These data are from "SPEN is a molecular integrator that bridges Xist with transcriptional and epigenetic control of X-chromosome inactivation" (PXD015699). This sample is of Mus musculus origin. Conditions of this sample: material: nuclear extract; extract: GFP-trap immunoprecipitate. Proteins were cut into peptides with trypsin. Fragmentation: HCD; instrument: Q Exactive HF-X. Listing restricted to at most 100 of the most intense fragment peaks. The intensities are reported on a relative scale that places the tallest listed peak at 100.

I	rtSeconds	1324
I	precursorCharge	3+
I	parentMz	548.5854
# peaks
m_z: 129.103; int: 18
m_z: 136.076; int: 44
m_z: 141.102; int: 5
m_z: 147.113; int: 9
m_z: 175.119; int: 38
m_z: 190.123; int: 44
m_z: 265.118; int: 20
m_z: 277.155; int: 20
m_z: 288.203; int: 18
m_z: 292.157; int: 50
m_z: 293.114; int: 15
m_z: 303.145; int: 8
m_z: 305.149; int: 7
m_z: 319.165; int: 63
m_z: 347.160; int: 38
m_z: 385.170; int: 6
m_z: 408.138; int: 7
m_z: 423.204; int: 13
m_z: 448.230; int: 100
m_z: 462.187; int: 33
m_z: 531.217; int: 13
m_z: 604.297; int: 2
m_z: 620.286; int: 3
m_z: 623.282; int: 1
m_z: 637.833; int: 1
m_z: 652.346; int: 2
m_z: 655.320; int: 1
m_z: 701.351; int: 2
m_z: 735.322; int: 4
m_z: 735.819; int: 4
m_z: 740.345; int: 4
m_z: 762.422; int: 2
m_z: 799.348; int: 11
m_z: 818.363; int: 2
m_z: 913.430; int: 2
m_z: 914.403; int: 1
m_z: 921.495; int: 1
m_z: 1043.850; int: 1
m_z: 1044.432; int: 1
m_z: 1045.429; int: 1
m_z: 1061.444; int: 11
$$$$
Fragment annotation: 175.119 is y1 | 292.157 is y4++ | 423.204 is y6++ | 799.348 is b6 | 1061.444 is b8 | 735.322 is b11++ | 735.819 is b11++ M+1
Best match: QDRFHDFDHRDR
Match confidence: probable
Modified residues: none; Chemical formula: C69H98N26O22; Theoretical neutral mass: 1642.7349 Da; Error: -0.3 ppm; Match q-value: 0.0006; Source protein: Scaffold attachment factor B1 (Safb, D3YXK2); Taxon: Mus musculus; Measured neutral mass: 1642.734 Da